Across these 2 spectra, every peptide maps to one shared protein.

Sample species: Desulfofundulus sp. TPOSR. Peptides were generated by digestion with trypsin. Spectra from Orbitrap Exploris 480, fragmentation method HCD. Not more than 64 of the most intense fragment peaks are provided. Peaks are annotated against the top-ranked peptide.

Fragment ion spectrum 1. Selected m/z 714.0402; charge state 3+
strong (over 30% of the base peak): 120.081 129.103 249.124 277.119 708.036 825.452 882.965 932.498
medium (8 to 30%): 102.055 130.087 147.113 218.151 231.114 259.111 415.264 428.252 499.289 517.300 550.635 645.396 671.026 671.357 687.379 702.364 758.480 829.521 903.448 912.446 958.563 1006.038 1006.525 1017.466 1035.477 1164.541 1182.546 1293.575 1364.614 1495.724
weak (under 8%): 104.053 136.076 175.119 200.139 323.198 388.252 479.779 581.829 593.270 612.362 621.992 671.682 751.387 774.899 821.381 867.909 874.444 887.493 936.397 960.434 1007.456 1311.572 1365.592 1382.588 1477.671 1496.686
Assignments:
102.055 → a1
120.081 → imm. F
129.103 → y1-H2O
130.087 → y1-NH3
147.113 → y1
200.139 → y2-H2O
218.151 → y2
249.124 → a2
259.111 → b2-H2O
277.119 → b2
323.198 → y6^2
388.252 → y4
415.264 → y8^2
428.252 → internal KEAV
479.779 → y9^2
499.289 → y5-H2O
517.300 → y5
581.829 → y11^2
645.396 → y6
671.026 → y18^3
671.357 → y18^3 isotope
708.036 → prec-H2O^3
758.480 → y7
825.452 → y15^2
829.521 → y8
874.444 → y16-NH3^2
882.965 → y16^2
903.448 → b16-H2O^2
912.446 → b16^2
932.498 → y17^2
958.563 → y9
960.434 → b8-H2O
1006.038 → y18^2
1017.466 → b9-H2O
1035.477 → b9
1164.541 → b10-H2O
1182.546 → b10
1293.575 → b11-H2O
1364.614 → b12-H2O
1365.592 → b12-NH3
1495.724 → b13
Possible identities:
  EFVDTRTEGFEALKEAVAK [0.99]

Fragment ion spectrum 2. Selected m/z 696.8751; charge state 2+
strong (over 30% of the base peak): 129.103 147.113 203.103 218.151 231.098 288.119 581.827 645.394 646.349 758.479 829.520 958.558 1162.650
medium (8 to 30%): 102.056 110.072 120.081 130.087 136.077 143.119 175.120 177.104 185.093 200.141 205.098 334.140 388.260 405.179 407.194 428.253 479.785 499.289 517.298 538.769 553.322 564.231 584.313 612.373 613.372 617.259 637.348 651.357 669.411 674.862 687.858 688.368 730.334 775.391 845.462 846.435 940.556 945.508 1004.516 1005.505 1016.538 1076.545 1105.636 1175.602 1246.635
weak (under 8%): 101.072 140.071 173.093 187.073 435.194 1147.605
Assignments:
102.056 → imm. E
120.081 → imm. F
129.103 → y1-H2O
130.087 → y1-NH3
147.113 → y1
177.104 → internal GF-CO
187.073 → internal EG
200.141 → y2-H2O
203.103 → a2
205.098 → internal GF
218.151 → y2
231.098 → b2
288.119 → b3
334.140 → internal EGF
388.260 → y4
405.179 → internal GFEA
407.194 → a4
428.253 → internal KEAV
435.194 → b4
479.785 → y9^2
499.289 → y5-H2O
517.298 → y5
538.769 → b10^2
553.322 → y10^2
564.231 → b5
581.827 → y11^2
617.259 → b6-H2O
637.348 → y12-H2O^2
645.394 → y6
646.349 → y12^2
687.858 → prec-H2O^2
688.368 → prec-NH3^2
730.334 → b7-H2O
758.479 → y7
829.520 → y8
940.556 → y9-H2O
958.558 → y9
1005.505 → b9
1076.545 → b10
1105.636 → y10
1147.605 → a11
1162.650 → y11
1175.602 → b11
1246.635 → b12
Possible identities:
  TEGFEALKEAVAK [0.99]

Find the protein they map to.
Formate dehydrogenase (NADP) alpha subunit (SAMN02745219_03250, A0A1M6LVE9, Desulfofundulus thermosubterraneus).

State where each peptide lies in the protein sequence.
EFVDTRTEGFEALKEAVAK (87-105), TEGFEALKEAVAK (93-105).

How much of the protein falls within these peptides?
Coverage by residue: 19 of 527 (4%).